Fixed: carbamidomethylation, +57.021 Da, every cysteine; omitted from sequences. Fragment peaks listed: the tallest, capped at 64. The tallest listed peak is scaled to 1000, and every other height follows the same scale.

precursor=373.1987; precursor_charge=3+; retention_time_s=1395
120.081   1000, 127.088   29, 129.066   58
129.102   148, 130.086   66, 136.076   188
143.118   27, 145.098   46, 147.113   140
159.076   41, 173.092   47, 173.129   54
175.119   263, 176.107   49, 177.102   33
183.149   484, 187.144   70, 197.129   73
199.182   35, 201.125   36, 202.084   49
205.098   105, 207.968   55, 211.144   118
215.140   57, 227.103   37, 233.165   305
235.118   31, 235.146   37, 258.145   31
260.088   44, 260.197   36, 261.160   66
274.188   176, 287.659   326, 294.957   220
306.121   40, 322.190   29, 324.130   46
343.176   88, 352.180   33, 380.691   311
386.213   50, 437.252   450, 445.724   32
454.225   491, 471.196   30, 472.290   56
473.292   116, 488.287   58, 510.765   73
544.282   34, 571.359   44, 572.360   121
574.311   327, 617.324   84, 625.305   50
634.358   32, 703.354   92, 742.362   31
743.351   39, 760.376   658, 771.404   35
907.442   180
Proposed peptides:
* PLFGEHYVR (secure)
Modified residues: none | Elemental formula: C53H76N14O13 | Calculated mass: 1116.5716 Da | Matched intensity: 73% | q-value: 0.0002 | Observed mass: 1116.574 Da | Residues the ladder does not order: none
Fragment ions: 120.081 [F immonium]; 136.076 [Y immonium]; 175.119 [y1]; 177.102 [int FG-CO]; 183.149 [a2]; 205.098 [int FG]; 211.144 [b2]; 233.165 [int LF-CO]; 261.160 [int LF]; 274.188 [y2]; 287.659 [y4^2]; 306.121 [int GEH-H2O]; 324.130 [int GEH]; 343.176 [y5-H2O^2]; 352.180 [y5^2]; 380.691 [y6^2]; 437.252 [y3]; 454.225 [y7^2]; 471.196 [int FGEH]; 510.765 [y8^2]; 544.282 [b5]; 574.311 [y4]; 703.354 [y5]; 742.362 [y6-H2O]; 743.351 [y6-NH3]; 760.376 [y6]; 907.442 [y7]

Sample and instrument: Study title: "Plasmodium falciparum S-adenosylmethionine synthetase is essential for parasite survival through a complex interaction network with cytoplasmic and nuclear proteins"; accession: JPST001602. Experimental condition: organism: Plasmodium falciparum; strain: NF54; extract: streptavidin pull-down of biotinylated proteins; method: nanoLC-MS/MS Orbitrap Exploris 480 DDA positive mode. Proteolytic enzyme: trypsin. Fragmentation was carried out by HCD.